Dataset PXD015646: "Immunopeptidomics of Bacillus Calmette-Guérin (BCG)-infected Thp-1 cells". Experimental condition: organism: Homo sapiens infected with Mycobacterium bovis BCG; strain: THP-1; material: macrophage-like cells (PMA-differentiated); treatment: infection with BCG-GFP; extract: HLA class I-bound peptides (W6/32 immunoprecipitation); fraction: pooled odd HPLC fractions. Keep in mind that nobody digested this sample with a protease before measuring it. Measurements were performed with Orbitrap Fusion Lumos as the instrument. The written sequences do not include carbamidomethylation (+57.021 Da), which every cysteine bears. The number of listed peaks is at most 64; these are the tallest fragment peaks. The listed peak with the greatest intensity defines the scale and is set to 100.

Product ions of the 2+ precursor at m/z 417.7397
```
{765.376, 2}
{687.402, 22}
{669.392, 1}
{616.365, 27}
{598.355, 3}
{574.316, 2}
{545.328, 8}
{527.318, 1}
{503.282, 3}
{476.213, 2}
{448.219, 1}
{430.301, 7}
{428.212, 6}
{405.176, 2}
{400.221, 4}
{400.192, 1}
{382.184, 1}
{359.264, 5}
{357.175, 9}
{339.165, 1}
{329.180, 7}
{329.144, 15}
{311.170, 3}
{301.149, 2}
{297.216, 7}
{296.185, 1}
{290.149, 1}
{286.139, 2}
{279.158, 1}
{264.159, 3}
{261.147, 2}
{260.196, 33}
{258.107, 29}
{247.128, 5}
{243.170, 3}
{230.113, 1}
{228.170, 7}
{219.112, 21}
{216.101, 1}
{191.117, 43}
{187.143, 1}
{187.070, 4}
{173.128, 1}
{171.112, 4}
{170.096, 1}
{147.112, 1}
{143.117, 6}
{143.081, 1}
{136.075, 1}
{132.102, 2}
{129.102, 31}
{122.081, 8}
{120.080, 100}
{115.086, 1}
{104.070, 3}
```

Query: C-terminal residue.
Leucine or isoleucine [L/I].

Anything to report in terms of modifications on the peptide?
No, there is none to report.

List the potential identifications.
FAADAVKL (confidence 0.99)

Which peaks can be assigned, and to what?
132.102 → y1
260.196 → y2
359.264 → y3
430.301 → y4
545.328 → y5
616.365 → y6
687.402 → y7
219.112 → b2
290.149 → b3
405.176 → b4
476.213 → b5
243.170 → y2-17
527.318 → y5-18
264.159 → y5-18(2+)
598.355 → y6-18
669.392 → y7-18
191.117 → a2
448.219 → a5
115.086 → int. AA-28
143.081 → int. AA
143.117 → int. AV-28
171.112 → int. AV
187.070 → int. AD
228.170 → int. VK
258.107 → int. AAD
286.139 → int. DAV
329.144 → int. AADA
357.175 → int. ADAV
120.080 → imm F

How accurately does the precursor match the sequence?
The deviation from the calculated m/z of 417.7396 is +0.2 ppm.

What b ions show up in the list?
b2, b3, b4 and b5.

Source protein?
Transaldolase (TALDO1, P37837, Homo sapiens), residues 315 to 322.